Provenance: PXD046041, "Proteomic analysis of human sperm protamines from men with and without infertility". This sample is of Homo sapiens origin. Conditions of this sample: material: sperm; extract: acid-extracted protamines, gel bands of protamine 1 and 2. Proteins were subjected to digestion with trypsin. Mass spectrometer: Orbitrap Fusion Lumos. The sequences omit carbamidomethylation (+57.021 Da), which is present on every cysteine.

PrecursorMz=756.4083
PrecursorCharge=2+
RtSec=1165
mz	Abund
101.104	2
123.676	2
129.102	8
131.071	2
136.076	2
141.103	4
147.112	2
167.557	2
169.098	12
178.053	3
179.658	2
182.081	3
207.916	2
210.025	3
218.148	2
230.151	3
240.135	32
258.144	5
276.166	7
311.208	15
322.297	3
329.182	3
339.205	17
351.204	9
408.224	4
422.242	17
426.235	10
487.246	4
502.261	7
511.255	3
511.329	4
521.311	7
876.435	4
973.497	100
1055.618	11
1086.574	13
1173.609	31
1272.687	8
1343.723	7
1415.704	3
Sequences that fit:
- PAAVSLPTSSVPETR [very strong]
PTMs: none | Chemical formula: C65H110N18O23 | Calculated mass: 1510.7991 Da | Backbone bonds with an ion: 8 of 14 | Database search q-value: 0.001 | Observed mass: 1510.802 Da | Peptide ends: one end was not made by the enzyme
Fragment ions: y(2) +TR at 276.166, y(4) +PE at 502.261, y(8) at 876.435, y(9) +P at 973.497, y(9)++ at 487.246, y(10) +L at 1086.574, y(11) +S at 1173.609, y(12) +V at 1272.687, y(13) +A at 1343.723, b(2) +PA at 169.098, b(3) +A at 240.135, b(4) +V at 339.205, b(5) +S at 426.235, b(5)-H2O at 408.224, b(6)-H2O at 521.311, a(2) at 141.103, a(4) at 311.208, int(AVS) at 258.144, int(AAVS) at 329.182